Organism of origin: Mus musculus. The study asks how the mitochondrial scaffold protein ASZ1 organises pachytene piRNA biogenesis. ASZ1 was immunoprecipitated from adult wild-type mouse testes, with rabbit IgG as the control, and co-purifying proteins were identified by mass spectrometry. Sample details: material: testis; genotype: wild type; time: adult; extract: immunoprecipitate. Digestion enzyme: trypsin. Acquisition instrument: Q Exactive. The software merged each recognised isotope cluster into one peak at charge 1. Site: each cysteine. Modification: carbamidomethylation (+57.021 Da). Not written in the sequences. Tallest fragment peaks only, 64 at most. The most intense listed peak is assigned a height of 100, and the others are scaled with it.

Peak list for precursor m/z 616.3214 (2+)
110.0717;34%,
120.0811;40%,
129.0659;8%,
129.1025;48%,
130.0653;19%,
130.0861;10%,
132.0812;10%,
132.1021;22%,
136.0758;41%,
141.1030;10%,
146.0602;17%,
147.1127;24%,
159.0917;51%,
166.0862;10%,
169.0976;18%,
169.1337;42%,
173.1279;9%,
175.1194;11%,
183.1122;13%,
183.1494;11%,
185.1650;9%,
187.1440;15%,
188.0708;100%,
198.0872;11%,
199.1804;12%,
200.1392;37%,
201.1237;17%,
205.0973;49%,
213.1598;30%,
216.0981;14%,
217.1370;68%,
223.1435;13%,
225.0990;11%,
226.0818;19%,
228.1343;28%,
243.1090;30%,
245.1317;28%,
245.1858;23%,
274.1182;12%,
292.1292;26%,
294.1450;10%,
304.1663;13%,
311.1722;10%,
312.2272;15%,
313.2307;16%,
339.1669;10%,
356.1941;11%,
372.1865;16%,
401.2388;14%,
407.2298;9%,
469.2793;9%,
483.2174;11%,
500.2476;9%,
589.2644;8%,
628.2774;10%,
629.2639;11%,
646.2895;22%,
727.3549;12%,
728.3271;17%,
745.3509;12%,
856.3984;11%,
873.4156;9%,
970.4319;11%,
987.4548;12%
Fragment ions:
132.1021,y1
245.1858,y2
245.1317,b2
589.2644,b5
646.2895,b6
745.3509,b7
873.4156,b8
987.4548,b9
469.2793,y4-H2O
628.2774,b6-H2O
629.2639,b6-NH3
728.3271,b7-NH3
970.4319,b9-NH3
217.1370,a2
356.1941,internal QNL
372.1865,internal NTGV
Ranked matches:
#1 IMENTGVQNLL, 99%
Modifications: none | Molecular formula: C52H90N14O18S | Taxon: Mus musculus | Measured neutral mass: 1230.628 Da | Specificity: one end was not made by the enzyme